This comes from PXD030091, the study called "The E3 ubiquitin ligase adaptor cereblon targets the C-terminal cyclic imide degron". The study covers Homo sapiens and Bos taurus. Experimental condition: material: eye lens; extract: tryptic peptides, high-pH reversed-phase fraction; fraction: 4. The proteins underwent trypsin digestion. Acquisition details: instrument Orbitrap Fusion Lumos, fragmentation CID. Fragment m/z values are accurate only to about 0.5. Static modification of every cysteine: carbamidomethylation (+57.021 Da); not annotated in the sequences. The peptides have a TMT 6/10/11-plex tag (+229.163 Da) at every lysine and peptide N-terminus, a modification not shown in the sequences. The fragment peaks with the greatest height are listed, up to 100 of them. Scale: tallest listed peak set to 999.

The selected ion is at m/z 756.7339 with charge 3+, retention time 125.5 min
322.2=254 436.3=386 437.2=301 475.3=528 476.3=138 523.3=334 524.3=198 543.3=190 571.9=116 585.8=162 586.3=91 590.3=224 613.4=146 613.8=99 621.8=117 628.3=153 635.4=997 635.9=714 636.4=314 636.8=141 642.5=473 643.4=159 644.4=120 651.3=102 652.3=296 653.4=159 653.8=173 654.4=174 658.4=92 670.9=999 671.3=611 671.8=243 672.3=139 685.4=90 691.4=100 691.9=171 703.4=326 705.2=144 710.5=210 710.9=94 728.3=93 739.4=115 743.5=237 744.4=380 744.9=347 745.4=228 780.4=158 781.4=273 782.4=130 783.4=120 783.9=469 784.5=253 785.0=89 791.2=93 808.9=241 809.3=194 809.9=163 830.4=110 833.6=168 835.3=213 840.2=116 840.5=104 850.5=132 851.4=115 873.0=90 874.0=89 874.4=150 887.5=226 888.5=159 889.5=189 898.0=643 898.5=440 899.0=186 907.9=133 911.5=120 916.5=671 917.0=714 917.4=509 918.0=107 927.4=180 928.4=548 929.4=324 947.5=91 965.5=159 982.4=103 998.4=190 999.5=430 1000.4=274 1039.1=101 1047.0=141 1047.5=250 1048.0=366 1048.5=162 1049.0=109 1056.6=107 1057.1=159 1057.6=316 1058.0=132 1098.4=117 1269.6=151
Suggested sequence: SIIVTSGPWVAFEQSN(+0.98)FR
Match probability: 55%
Close rivals: SIIVTSGPWVAFEQ(+0.98)SNFR (prob. 30%)
Same sequence; the site is what is uncertain.
Source protein: Beta-crystallin B1 (CRYBB1, P07318) | Protein's organism: Bos taurus
Labelled peaks (best match): b11^2+ 670.9, b10^2+ 635.4, b15^2+ 917.0, y7 928.4, b4 642.5, y8 999.5, b12^2+ 744.4, y7 iso1 929.4, y3 437.2, y5 652.3, y8 iso1 1000.4, y6 781.4, y2 322.2, b17^2+ 1047.5, b13^2+ 808.9, b5 743.5, b7 887.5, y4 524.3, b3 543.3, b9^2+ 585.8, y5 iso1 653.4, b4 iso1 643.4, b7 iso1 888.5, y6 iso1 782.4, y9 1098.4, b6 830.4, y8-NH3 982.4, y11^2+ 691.4, b14^2+ 873.0